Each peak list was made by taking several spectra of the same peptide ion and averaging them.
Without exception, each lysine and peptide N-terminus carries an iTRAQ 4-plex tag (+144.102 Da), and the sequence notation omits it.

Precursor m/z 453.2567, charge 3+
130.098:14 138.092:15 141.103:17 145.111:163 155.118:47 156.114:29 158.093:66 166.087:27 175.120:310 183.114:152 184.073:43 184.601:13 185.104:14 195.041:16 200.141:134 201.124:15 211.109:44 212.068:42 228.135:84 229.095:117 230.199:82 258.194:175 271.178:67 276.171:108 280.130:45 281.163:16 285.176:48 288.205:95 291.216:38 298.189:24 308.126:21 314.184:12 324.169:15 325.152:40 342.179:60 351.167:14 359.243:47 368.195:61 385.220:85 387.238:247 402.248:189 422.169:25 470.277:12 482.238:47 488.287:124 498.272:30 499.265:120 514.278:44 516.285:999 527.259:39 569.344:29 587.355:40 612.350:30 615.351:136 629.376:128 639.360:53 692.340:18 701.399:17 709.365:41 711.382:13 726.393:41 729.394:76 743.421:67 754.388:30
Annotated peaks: y1 +R = 175.120, y2 +I = 288.205, y3 +N = 402.248, y5 +LN = 629.376, y6 +N = 743.421, b1 +L = 258.194, b2 +E = 387.238, b3 +E = 516.285, b4 +V = 615.351, b5 +N = 729.394, y1-NH3 = 158.093, y2-NH3 = 271.178, y3-NH3 = 385.220, y4-NH3 = 499.265, y5-NH3 = 612.350, y6-NH3 = 726.393, b3-H2O = 498.272, b5-H2O = 711.382, a1 = 230.199, a2 = 359.243, a3 = 488.287, a4 = 587.355, a5 = 701.399, NL-CO internal = 200.141, NL internal = 228.135, NN internal = 229.095, NLN internal = 342.179, whole tag = 145.111
Peptide: LEEVNLNNIR, 0.99
Modified residues: only the fixed ones
Elemental formula: C55[13C]3H100N17[15N]O19
Bond coverage: 8 of 9

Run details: Source organism: Plasmodium falciparum. Fragmentation was done with HCD.